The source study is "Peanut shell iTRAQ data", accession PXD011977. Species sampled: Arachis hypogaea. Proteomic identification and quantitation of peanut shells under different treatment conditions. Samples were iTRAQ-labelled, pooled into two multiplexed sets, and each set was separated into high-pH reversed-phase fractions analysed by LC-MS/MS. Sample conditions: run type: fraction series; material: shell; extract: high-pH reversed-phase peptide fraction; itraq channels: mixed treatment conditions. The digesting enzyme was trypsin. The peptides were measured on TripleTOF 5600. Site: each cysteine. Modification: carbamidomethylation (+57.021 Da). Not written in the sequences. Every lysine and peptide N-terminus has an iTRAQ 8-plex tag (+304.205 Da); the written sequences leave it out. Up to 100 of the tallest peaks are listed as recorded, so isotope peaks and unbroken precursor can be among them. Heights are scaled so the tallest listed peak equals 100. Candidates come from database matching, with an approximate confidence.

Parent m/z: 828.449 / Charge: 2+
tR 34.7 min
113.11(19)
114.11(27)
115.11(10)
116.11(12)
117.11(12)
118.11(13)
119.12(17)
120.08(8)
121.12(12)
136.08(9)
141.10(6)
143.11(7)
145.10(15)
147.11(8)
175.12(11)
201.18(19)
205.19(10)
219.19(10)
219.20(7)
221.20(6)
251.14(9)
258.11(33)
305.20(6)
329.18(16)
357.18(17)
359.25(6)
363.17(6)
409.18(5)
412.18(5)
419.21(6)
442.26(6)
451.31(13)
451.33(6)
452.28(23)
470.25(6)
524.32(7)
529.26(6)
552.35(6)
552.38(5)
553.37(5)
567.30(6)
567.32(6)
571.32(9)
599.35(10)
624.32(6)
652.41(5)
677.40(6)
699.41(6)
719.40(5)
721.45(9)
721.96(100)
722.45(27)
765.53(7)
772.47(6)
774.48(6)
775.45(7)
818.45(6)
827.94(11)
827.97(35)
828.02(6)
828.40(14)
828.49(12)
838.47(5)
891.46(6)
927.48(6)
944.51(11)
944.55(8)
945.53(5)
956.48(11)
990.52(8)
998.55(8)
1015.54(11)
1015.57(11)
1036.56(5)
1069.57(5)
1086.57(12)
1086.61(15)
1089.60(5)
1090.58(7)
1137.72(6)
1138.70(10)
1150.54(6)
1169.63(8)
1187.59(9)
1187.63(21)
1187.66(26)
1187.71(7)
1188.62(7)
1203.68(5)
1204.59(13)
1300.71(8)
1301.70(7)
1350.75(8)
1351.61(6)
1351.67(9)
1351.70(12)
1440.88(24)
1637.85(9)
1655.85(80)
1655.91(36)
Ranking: {"FDVGN[Deamidated]VVMVTGGR": "55%", "anything else": "45%"}
Precursor neutral mass: 1654.883 Da
Ion assignments: y1 at 175.12; y7 at 719.40; y8 at 818.45; y10 at 990.52; y12 at 1204.59; b1 at 452.28; b2 at 567.30; b7 at 1036.56; y12-NH3 at 1187.59; reporter ion at 113.11; reporter ion at 114.11; reporter ion at 115.11; reporter ion at 116.11; reporter ion at 117.11; reporter ion at 118.11; reporter ion at 119.12